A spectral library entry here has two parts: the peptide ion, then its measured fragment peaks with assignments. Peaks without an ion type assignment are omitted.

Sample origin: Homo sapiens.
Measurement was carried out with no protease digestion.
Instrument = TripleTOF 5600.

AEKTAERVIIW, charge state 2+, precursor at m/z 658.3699
86.099 44 imm. L/I
173.092 58 a2
201.091 38 b2
318.179 41 y2
786.397 38 b7
885.485 29 b8
886.498 31 y7
887.507 31 y7 13C
970.560 44 a9
987.557 73 y8
998.549 100 b9
1111.634 38 b10
1115.655 51 y9
Probability correct: 0.99